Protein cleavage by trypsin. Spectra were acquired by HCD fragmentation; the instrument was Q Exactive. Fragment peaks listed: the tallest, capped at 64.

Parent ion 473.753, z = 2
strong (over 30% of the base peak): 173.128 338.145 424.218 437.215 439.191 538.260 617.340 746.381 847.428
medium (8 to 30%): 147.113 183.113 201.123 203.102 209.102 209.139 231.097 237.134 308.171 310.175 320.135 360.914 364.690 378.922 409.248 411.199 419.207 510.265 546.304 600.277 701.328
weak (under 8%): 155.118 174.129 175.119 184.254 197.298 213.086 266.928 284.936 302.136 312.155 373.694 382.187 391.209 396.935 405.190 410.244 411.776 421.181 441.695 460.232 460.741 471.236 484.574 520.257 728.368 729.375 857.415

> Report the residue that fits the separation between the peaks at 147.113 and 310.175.
The difference is 163.062, which corresponds to tyrosine (Y), residue mass 163.063.

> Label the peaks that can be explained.
147.113: y1 +K, 310.175: y2 +Y, 409.248: y3 +V, 546.304: y4 +H, 617.340: y5 +A, 746.381: y6 +E, 373.694: y6(2+), 847.428: y7 +T, 424.218: y7(2+), 201.123: b2 +VT, 538.260: b5 +EAH, 728.368: y6-18, 364.690: y6-18(2+), 183.113: b2-18, 312.155: b3-18, 173.128: a2, 510.265: a5, 203.102: int TE-28, 209.102: int AH, 209.139: int HV-28, 213.086: int TE-18, 231.097: int TE, 237.134: int HV, 302.136: int TEA, 308.171: int AHV, 320.135: int EAH-18, 338.145: int EAH, 437.215: int EAHV, 439.191: int TEAH, 471.236: int AHVY

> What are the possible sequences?
VTEAHVYK (firm, 99%)

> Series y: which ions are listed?
y1, y2, y3, y4, y5, y6 and y7.

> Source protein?
ORC1-type DNA replication protein (cdc6, R9T4F2, Methanomassiliicoccus intestinalis), residues 278 to 285; number of other genes with the same peptide: 1.

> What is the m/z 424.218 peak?
Assignment for m/z 424.218: y7(2+), i.e. the last 7 residues (TEAHVYK), charge 2+.